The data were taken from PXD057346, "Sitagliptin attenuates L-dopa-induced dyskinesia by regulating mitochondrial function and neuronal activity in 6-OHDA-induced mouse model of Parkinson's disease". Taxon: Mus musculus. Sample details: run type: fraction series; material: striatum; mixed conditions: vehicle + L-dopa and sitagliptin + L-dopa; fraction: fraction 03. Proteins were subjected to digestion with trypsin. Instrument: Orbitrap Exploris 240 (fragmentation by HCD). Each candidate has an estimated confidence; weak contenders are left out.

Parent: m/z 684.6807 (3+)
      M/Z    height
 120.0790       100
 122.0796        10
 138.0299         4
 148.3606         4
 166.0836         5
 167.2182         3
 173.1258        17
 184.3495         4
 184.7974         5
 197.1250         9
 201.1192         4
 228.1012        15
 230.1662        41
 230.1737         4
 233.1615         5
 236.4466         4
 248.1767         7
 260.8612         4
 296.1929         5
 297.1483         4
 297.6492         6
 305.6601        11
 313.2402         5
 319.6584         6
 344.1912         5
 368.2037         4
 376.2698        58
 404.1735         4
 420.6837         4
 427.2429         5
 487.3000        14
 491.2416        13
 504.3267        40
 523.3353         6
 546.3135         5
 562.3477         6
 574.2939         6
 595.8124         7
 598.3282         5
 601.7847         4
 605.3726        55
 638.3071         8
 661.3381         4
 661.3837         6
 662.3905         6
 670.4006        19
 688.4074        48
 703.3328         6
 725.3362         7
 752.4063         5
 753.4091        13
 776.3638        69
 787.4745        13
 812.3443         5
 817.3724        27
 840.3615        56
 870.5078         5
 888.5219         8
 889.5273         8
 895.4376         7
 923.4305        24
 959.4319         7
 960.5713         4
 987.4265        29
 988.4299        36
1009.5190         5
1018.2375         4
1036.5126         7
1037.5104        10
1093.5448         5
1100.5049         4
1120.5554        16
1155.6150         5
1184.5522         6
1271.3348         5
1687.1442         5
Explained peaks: 376.27 y1, 504.33 y2, 605.37 y3, 752.41 y4, 491.24 b2, 638.31 b3, 725.34 b4, 840.36 b5, 987.43 b6, 1100.50 b7, 487.30 y2-17, 688.41 y4-64, 787.47 y5-64, 888.52 y6-64, 598.33 y8-17(2+), 427.24 b2-64, 661.34 b4-64, 776.36 b5-64, 923.43 b6-64, 1036.51 b7-64, 959.43 a6, 120.08 immonium F, 230.17 whole tag, 889.53 y6-64+i
Best match: (tmt)-M(ox)NFSDFLTVM(ox)TQK(tmt), 99%
Elemental formula: C85[13C]8H148N18[15N]2O27S2 | Theoretical neutral mass: 2051.0473 Da | Mass error: -13.2 ppm | Share of listed intensity explained: 62% | Bonds covered: 10 of 12 | Taxon: Mus musculus | Residues whose order the peaks leave open: M1-N2, T8-V9